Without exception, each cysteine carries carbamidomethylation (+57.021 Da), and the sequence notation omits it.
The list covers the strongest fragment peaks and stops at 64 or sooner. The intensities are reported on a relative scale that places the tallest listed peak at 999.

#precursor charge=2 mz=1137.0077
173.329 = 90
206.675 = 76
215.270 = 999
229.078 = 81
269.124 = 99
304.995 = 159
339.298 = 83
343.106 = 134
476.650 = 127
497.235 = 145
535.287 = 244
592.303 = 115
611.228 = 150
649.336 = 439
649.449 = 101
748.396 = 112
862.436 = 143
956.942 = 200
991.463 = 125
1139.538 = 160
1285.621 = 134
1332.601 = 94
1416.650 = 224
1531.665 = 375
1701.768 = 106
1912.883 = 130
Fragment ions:
m/z 535.287: y5
m/z 592.303: y6
m/z 649.336: y7
m/z 748.396: y8
m/z 862.436: y9
m/z 991.463: y10
m/z 1285.621: y12
m/z 1416.650: y13
m/z 1531.665: y14
m/z 1701.768: y16
m/z 1912.883: y18
m/z 956.942: y18^2+
m/z 343.106: b3-18
m/z 611.228: b6-18
m/z 269.124: internal PNG
m/z 497.235: internal PNGID
Proposed peptide: EACPNGIDMFFENVGGPGFSK (high, 99%)
Modified residues: only the fixed ones
Elemental formula: C100H145N25O32S2
Monoisotopic mass: 2271.9929 Da
Precursor error: +3.5 ppm
Bonds covered: 11 of 20
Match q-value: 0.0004
Measured neutral mass: 2272.001 Da
Order not fixed by the main ion series: E1-C3, P4-N5, G6-I7, P17-K21

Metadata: Digestion of the proteins employed trypsin. MS/MS on Q Exactive HF-X, fragmentation by HCD.